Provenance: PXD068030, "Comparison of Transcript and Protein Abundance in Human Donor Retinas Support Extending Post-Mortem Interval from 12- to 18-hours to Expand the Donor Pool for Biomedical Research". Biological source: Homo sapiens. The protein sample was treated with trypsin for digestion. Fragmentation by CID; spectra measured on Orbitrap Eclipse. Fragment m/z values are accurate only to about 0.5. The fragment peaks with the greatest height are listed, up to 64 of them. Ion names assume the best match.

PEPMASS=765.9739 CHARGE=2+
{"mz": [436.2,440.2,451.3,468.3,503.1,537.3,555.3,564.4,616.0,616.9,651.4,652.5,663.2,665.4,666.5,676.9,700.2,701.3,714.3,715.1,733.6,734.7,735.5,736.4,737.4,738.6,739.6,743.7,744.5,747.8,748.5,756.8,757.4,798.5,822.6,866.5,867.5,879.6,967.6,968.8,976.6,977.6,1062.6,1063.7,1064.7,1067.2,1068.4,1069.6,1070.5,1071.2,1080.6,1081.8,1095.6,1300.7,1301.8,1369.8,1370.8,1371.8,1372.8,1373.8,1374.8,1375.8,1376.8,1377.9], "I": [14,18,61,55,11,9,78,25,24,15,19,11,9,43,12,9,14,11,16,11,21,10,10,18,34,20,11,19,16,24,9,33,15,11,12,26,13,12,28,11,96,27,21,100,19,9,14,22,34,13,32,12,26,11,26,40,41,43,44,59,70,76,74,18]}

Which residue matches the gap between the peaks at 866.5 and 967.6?
That is a gap of 101.1, so it matches threonine (T) (residue mass 101.0).

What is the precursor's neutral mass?
The expression (m/z − 1.00728) × 2 evaluates to 1529.933 Da.

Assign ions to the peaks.
451.3 y1 +K(+304.21)
564.4 y2 +L
665.4 y3 +T
879.6 y5 +LT
976.6 y6 +P
1063.7 y7 +S
468.3 b1 +(+304.21)-Y
555.3 b2 +S
866.5 b5 +PLT
967.6 b6 +T
1080.6 b7 +L
537.3 b2-H2O
1062.6 b7-H2O
440.2 a1
756.8 p-H2O++
666.5 y3 isotope
867.5 b5 isotope
977.6 y6 isotope
1064.7 y7 isotope
1081.8 b7 isotope

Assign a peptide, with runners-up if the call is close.
(+304.21)-YSPLTTLK(+304.21)
Estimated probability: 0.99